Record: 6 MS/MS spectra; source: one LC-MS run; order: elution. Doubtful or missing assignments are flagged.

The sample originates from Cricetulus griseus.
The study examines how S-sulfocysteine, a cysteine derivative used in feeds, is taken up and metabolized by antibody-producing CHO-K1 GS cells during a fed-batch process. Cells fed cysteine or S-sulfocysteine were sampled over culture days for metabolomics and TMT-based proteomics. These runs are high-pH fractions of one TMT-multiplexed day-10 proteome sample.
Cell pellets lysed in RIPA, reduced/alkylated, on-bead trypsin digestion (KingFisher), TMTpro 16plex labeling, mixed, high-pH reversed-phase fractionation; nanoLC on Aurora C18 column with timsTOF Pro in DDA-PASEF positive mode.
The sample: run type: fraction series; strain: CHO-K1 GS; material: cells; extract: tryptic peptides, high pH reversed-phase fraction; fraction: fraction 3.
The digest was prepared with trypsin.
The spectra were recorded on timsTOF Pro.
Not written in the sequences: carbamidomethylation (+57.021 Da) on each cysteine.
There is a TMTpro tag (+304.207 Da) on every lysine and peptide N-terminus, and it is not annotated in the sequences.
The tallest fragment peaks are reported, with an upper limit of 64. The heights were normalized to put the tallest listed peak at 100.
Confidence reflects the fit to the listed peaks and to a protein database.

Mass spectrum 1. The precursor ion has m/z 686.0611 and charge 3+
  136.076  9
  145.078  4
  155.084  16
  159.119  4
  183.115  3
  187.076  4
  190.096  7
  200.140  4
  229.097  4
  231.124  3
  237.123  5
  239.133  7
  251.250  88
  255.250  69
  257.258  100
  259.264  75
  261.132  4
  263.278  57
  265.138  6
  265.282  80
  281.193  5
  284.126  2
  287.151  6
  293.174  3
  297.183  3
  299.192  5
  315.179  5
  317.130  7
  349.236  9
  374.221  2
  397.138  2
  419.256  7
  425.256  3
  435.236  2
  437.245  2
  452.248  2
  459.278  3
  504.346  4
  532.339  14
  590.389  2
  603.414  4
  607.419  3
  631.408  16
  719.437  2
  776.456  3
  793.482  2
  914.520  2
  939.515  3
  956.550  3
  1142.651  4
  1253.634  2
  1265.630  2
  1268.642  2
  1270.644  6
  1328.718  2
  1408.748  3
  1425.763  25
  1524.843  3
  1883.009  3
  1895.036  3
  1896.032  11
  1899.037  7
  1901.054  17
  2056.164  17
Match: NLVPGESVYGEKR (90%)
Modifications: only the fixed ones
Calculated mass: 2055.1610 Da
Mass error: +0.2 ppm
What each peak is: 607.42 = y2 | 793.48 = y4 | 956.55 = y5 | 1142.65 = y7 | 1328.72 = y9 | 1425.76 = y10 | 1524.84 = y11 | 419.26 = b1 | 532.34 = b2 | 631.41 = b3 | 914.52 = b6 | 590.39 = y2-NH3 | 719.44 = y3-NH3 | 776.46 = y4-NH3 | 939.52 = y5-NH3 | 1408.75 = y10-NH3 | 504.35 = a2 | 603.41 = a3 | 2056.16 = p | 136.08 = imm(Y)

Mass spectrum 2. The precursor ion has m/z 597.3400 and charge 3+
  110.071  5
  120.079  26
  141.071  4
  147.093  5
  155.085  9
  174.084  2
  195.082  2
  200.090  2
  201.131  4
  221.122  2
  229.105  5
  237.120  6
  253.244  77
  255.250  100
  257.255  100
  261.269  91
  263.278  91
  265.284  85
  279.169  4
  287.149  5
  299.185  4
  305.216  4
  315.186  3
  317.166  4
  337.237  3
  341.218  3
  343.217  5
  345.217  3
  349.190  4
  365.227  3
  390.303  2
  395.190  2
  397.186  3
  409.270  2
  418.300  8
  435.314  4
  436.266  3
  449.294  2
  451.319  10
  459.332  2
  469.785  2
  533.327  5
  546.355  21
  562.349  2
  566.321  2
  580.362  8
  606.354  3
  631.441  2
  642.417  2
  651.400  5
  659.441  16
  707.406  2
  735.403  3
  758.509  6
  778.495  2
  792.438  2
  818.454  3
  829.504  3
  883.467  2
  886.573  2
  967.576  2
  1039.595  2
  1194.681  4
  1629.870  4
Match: MIGEFVSDRK (45%); another sequence or form (55%)
What each peak is: 451.32 = y1 | 606.35 = b3 | 735.40 = b4 | 792.44 = y4-NH3 | 707.41 = a4 | 120.08 = imm(F) | 305.22 = tag ion

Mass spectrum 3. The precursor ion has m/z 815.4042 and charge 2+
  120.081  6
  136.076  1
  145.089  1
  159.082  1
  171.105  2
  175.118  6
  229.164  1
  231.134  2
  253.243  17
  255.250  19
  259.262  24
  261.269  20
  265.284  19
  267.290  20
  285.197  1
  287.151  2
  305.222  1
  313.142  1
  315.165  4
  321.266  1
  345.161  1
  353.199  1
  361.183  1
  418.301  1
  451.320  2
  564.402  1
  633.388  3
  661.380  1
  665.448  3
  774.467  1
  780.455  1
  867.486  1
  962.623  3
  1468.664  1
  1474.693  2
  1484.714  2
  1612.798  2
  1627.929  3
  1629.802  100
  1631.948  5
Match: IENLCAMGFDR (90%)
Modifications: only the fixed ones
Calculated mass: 1628.7975 Da
Mass error: -2.3 ppm
From protein: Ubiquitin-conjugating enzyme E2 K (Ube2k, G3IBF7)
Location: 166-176
What each peak is: 175.12 = y1 | 313.14 = y5^2 | 418.30 = b1 | 661.38 = b3 | 774.47 = b4 | 633.39 = a3 | 1629.80 = p | 120.08 = imm(F)

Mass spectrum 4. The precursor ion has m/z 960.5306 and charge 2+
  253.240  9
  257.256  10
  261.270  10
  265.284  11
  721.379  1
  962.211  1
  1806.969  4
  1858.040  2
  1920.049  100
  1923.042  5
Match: AMVDSGGVVTSNPLRI (60%); another sequence or form (40%)
What each peak is: 721.38 = b4 | 1920.05 = p

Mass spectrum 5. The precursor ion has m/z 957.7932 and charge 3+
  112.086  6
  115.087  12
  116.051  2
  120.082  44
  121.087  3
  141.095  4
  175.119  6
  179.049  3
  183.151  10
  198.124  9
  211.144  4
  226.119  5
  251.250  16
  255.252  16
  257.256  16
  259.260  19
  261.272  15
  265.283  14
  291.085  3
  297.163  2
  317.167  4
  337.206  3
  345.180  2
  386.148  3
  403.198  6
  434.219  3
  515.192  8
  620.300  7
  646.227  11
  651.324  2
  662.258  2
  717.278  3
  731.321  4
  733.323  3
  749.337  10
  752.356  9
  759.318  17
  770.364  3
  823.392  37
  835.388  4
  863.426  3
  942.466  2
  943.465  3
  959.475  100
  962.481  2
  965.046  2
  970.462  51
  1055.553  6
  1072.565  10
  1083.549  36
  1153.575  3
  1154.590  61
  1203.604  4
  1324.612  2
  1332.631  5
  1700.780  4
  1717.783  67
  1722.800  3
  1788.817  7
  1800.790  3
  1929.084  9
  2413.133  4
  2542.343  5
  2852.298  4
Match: CGETAFIAPQCEMIPIEWVCR (99%)
Modifications: only the fixed ones
Calculated mass: 2870.3548 Da
Mass error: +1.0 ppm
What each peak is: 175.12 = y1 | 434.22 = y3 | 620.30 = y4 | 749.34 = y5 | 959.48 = y7 | 1072.57 = y8 | 1203.60 = y9 | 1332.63 = y10 | 1717.78 = y13 | 1788.82 = y14 | 752.36 = b4 | 823.39 = b5 | 970.46 = b6 | 1083.55 = b7 | 1154.59 = b8 | 731.32 = y5-H2O | 942.47 = y7-NH3 | 1700.78 = y13-NH3 | 1055.55 = a7 | 183.15 = IP-CO internal | 198.12 = PQ-CO internal | 211.14 = IP internal | 226.12 = PQ internal | 386.15 = PQC internal | 515.19 = PQCE internal | 759.32 = PQCEMI internal | 112.09 = imm(R-NH3) | 120.08 = imm(F) | 121.09 = imm(F) iso1

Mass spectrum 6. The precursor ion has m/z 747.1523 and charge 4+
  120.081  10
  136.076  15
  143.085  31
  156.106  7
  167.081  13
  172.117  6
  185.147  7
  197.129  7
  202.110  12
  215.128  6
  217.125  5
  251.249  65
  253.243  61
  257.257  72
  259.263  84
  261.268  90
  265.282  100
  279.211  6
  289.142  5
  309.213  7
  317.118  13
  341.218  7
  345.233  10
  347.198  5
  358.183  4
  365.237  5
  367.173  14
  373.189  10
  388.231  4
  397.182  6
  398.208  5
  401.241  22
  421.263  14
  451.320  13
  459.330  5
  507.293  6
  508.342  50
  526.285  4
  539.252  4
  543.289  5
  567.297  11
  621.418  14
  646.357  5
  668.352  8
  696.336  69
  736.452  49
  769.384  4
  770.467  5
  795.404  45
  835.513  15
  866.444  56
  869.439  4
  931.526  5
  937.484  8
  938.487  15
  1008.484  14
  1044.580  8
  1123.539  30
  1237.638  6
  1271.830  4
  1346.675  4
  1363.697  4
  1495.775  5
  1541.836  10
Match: MMEVAAADIQMLGGSVELVDIGK (99%)
Modifications: only the fixed ones
Calculated mass: 2984.5882 Da
Mass error: -2.7 ppm
From protein: Cytosolic non-specific dipeptidase (Cndp2, G3I692)
Location: 44-66
What each peak is: 451.32 = y1 | 508.34 = y2 | 621.42 = y3 | 736.45 = y4 | 835.51 = y5 | 567.30 = b2 | 696.34 = b3 | 795.40 = b4 | 866.44 = b5 | 937.48 = b6 | 1123.54 = b8 | 1346.68 = b10-H2O | 668.35 = a3 | 373.19 = IQM internal